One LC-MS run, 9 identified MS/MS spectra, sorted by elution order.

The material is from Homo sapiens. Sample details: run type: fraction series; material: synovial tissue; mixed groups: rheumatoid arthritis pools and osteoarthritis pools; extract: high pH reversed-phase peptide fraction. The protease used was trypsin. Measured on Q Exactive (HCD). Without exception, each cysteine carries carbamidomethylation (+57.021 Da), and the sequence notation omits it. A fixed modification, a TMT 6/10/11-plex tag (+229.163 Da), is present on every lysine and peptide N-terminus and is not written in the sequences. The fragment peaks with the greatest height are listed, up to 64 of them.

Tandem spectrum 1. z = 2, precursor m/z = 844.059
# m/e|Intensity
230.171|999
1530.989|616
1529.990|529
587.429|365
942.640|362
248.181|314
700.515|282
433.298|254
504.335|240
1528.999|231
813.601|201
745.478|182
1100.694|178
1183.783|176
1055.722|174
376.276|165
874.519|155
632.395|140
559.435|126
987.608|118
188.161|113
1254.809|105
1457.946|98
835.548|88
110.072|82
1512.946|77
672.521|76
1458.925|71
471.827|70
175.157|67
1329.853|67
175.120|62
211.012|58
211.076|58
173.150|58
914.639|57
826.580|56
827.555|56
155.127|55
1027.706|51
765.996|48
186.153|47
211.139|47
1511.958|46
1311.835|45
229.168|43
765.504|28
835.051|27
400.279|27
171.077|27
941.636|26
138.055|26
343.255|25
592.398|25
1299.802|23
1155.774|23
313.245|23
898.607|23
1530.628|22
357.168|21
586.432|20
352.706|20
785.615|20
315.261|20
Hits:
1. KLIELQAGK - 0.99
Calculated mass: 1686.1012 Da
Species: Homo sapiens
Order not shown by the fragments: none
Fragment matches: cleaved tag 230.171 | y1 376.276 | y2 433.298 | b4 2+ 471.827 | y3 504.335 | a1 559.435 | b1 587.429 | b6 2+ 592.398 | y4 632.395 | a2 672.521 | b2 700.515 | y5 745.478 | b3 813.601 | p-H2O 2+ 835.051 | p-NH3 2+ 835.548 | y6 874.519 | b4 942.640 | y7 987.608 | b5 1055.722 | y8 1100.694 | b6 1183.783 | b7 1254.809 | b8 1311.835

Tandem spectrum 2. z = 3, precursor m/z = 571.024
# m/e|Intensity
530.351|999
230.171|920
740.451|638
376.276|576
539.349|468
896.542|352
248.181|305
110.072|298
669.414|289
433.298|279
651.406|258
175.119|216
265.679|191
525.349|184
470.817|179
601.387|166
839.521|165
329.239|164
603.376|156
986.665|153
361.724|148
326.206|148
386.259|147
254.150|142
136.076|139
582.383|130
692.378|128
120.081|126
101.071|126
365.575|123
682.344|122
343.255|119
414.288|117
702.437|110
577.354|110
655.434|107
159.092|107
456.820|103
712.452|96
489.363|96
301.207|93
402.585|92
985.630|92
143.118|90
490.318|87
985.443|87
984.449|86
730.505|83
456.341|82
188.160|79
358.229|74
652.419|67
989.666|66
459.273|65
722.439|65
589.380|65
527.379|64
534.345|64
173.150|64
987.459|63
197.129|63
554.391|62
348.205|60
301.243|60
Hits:
1. VGPVSAVGLTAPGK - 0.99
Calculated mass: 1710.0446 Da
Species: Homo sapiens
Order not shown by the fragments: P3-V4
Fragment matches: internal-PV 197.129 | cleaved tag 230.171 | internal-GPV 254.150 | y3 2+ 265.679 | a1 301.243 | b1 329.239 | y1 376.276 | b2 386.259 | y2 433.298 | y3 530.351 | a4 554.391 | b4 582.383 | y4 601.387 | b5-H2O 651.406 | b5 669.414 | y5 702.437 | a6 712.452 | b6-H2O 722.439 | b6 740.451 | b7 839.521 | b8 896.542

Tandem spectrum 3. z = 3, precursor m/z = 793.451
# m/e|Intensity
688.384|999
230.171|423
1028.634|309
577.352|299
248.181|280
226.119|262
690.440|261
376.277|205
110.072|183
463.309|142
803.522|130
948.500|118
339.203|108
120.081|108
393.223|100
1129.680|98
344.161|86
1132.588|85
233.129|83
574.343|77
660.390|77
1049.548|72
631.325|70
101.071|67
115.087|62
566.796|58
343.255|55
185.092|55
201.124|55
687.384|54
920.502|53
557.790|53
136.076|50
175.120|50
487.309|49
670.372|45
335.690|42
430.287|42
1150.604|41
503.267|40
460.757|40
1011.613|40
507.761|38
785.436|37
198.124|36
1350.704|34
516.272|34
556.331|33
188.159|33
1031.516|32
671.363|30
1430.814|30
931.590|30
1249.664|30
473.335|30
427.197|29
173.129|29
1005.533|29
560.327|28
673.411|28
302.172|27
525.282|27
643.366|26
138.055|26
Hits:
1. LSGSNPYTTVTPQIINSK - 0.99
Calculated mass: 2377.3259 Da
Species: Homo sapiens
Order not shown by the fragments: P12-Q13
Fragment matches: imm. Q 101.071 | imm. Y 136.076 | internal-TV-CO 173.129 | internal-PQ-CO 198.124 | internal-TV 201.124 | internal-PQ 226.119 | cleaved tag 230.171 | internal-TTV 302.172 | internal-PQI 339.203 | b1 343.255 | y1 376.277 | b2 430.287 | y2 463.309 | b3 487.309 | b4-H2O 556.331 | y3-NH3 560.327 | b4 574.343 | y3 577.352 | a5 660.390 | b5-H2O 670.372 | b5-NH3 671.363 | y4-NH3 673.411 | b5 688.384 | y4 690.440 | b6 785.436 | y5 803.522 | a7 920.502 | b7 948.500 | y7-NH3 1011.613 | y7 1028.634 | b8 1049.548 | y8 1129.680 | b9-H2O 1132.588 | b9 1150.604 | b10 1249.664 | b11 1350.704

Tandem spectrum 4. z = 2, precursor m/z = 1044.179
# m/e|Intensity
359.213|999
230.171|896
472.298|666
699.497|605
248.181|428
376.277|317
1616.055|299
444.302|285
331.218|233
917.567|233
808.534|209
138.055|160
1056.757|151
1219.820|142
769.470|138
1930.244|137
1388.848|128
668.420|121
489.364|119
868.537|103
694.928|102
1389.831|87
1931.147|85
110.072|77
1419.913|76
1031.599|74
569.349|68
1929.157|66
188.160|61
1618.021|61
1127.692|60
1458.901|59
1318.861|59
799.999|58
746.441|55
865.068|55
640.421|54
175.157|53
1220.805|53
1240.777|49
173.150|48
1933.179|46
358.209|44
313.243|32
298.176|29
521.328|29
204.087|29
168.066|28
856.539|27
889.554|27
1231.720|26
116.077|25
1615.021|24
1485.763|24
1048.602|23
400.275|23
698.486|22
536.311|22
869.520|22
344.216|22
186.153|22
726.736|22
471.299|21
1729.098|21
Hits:
1. EIPVTVYKPIIK - 0.99
Calculated mass: 2086.3374 Da
Species: Homo sapiens
Order not shown by the fragments: P9-I10
Fragment matches: cleaved tag 230.171 | internal-PVT 298.176 | a1 331.218 | b1 359.213 | y1 376.277 | a2 444.302 | b2 472.298 | y2 489.364 | internal-YK 521.328 | b3 569.349 | a4 640.421 | b4 668.420 | b8 2+ 694.928 | y4 699.497 | b5 769.470 | b10 2+ 799.999 | y10 2+ 808.534 | b11 2+ 856.539 | y11 2+ 865.068 | b6 868.537 | internal-PVTVYK 917.567 | b7 1031.599 | y5 1056.757 | y6 1219.820 | b8 1388.848 | y10 1616.055

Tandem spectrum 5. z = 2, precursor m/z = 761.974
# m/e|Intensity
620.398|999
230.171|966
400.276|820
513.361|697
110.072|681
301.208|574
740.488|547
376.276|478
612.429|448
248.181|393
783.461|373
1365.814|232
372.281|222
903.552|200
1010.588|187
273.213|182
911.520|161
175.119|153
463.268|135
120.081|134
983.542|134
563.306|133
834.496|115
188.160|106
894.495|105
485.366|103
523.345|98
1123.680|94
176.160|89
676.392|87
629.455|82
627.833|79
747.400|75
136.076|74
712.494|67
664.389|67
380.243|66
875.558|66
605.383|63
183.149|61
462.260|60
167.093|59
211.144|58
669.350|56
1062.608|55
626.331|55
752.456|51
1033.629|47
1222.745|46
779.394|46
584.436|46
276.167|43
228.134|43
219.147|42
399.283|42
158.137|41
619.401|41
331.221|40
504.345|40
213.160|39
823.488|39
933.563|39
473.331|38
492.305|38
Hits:
1. AVIVQYPFK - 0.99
Calculated mass: 1521.9325 Da
Species: Homo sapiens
Order not shown by the fragments: none
Fragment matches: imm. F 120.081 | imm. Y 136.076 | internal-VI 213.160 | internal-VQ 228.134 | cleaved tag 230.171 | a1 273.213 | b1 301.208 | a2 372.281 | y1 376.276 | b2 400.276 | a3 485.366 | b3 513.361 | y2 523.345 | a4 584.436 | b4 612.429 | y3 620.398 | a5 712.494 | b5 740.488 | y4 783.461 | a6 875.558 | y5-NH3 894.495 | b6 903.552 | y5 911.520 | y6 1010.588 | y7 1123.680 | y8 1222.745

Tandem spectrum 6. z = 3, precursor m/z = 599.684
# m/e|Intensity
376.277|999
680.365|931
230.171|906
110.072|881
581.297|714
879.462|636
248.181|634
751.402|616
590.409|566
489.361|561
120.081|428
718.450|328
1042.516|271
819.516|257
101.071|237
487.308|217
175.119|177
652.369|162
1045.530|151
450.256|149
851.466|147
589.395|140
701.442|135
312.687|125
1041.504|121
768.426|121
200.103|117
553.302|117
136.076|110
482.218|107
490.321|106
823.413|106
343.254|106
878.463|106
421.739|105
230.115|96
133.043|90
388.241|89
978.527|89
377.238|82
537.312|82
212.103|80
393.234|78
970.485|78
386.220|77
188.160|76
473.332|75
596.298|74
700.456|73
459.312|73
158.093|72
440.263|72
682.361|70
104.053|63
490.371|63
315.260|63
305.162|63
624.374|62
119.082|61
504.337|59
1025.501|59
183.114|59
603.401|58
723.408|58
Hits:
1. YGMVAQVTQTLK - 0.99
Calculated mass: 1796.0272 Da
Species: Homo sapiens
Order not shown by the fragments: T8-Q9
Fragment matches: imm. Q 101.071 | imm. M 104.053 | imm. Y 136.076 | internal-AQ 200.103 | internal-TQ-H2O 212.103 | internal-TQ 230.115 | cleaved tag 230.171 | y1 376.277 | b1 393.234 | b2 450.256 | y2 489.361 | a3 553.302 | b3 581.297 | y3 590.409 | a4 652.369 | b4 680.365 | y4-H2O 700.456 | y4-NH3 701.442 | a5 723.408 | b5 751.402 | y5 819.516 | a6 851.466 | b6 879.462 | b7 978.527

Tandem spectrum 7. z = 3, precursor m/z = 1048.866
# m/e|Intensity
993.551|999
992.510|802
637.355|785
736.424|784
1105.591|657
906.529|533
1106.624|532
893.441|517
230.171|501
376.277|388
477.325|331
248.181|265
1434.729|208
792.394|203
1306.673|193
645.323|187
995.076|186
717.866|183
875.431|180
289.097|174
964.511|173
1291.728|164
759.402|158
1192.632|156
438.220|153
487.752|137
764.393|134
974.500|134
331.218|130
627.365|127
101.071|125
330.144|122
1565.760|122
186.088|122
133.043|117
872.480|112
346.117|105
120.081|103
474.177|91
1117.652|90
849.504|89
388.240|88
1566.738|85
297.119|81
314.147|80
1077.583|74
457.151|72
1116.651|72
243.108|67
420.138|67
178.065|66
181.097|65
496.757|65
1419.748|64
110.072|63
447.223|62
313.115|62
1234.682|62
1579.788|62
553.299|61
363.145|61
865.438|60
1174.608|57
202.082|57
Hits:
1. TGPCFTVISNQMCQGQLSGIVCTK - 0.99
Calculated mass: 3143.5642 Da
Species: Homo sapiens
Order not shown by the fragments: P3-C4, C13-Q14, G15-S18
Fragment matches: imm. Q 101.071 | imm. F 120.081 | imm. C(cam) 133.043 | internal-QG 186.088 | internal-SN 202.082 | cleaved tag 230.171 | internal-NQ 243.108 | internal-CQ 289.097 | internal-QGQ 314.147 | internal-SNQ 330.144 | b1 331.218 | internal-CQG 346.117 | y1 376.277 | b2 388.240 | internal-QMC 420.138 | internal-CQGQ 474.177 | y2 477.325 | y3 637.355 | b4 645.323 | y4 736.424 | a5 764.393 | b5 792.394 | y5 849.504 | b6-H2O 875.431 | b6 893.441 | y6 906.529 | a7 964.511 | b7-H2O 974.500 | b7 992.510 | b8 1105.591 | b9-H2O 1174.608 | b9 1192.632 | y10 1291.728 | b10 1306.673 | b11 1434.729 | b12 1565.760

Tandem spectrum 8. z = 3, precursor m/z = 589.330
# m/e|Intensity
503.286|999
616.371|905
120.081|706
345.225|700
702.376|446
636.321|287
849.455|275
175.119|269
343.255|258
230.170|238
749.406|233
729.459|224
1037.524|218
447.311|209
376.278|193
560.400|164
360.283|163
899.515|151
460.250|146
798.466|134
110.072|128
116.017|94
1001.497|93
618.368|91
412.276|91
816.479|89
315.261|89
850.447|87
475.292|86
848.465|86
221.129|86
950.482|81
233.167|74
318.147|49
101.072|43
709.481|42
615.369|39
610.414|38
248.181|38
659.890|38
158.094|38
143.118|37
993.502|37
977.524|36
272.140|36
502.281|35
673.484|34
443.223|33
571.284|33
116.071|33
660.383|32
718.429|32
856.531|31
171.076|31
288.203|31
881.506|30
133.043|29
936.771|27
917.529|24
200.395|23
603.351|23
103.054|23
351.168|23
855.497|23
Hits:
1. LCLISTFLEDGIR - 0.99
Calculated mass: 1764.9647 Da
Species: Homo sapiens
Order not shown by the fragments: L8-E9
Fragment matches: imm. F 120.081 | imm. C(cam) 133.043 | y1-NH3 158.094 | y1 175.119 | cleaved tag 230.170 | y2 288.203 | a1 315.261 | b1 343.255 | y3 345.225 | y4-NH3 443.223 | y4 460.250 | a2 475.292 | b2 503.286 | y5-H2O 571.284 | b3 616.371 | y6 702.376 | b4 729.459 | b5-H2O 798.466 | b5 816.479 | y7 849.455 | b6-H2O 899.515 | b6 917.529 | y8 950.482 | y9 1037.524

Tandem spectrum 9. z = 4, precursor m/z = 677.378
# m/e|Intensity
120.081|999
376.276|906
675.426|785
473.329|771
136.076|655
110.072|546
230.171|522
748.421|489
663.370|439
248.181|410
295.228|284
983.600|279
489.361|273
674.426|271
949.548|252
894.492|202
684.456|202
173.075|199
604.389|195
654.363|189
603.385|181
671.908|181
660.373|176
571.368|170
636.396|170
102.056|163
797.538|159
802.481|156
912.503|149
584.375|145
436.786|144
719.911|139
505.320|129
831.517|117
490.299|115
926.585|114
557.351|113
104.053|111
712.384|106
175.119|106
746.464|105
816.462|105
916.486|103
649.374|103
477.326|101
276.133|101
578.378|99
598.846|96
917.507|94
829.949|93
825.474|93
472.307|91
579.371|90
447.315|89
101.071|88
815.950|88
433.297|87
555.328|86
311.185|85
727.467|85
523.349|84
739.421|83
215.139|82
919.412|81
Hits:
1. LRDPEVVASELGYVFQAITLTR - 0.90
Calculated mass: 2705.4955 Da
Species: Homo sapiens
Order not shown by the fragments: L1-A8, T19-T21
Fragment matches: imm. Q 101.071 | imm. E 102.056 | imm. F 120.081 | imm. Y 136.076 | y1 175.119 | cleaved tag 230.171 | y4 490.299 | b8 2+ 555.328 | b9 2+ 598.846 | y5 603.385 | b10-H2O 2+ 654.363 | b10 2+ 663.370 | y6 674.426 | b11 2+ 719.911 | b12-H2O 2+ 739.421 | b12 2+ 748.421 | y7 802.481 | b13 2+ 829.949 | y8 949.548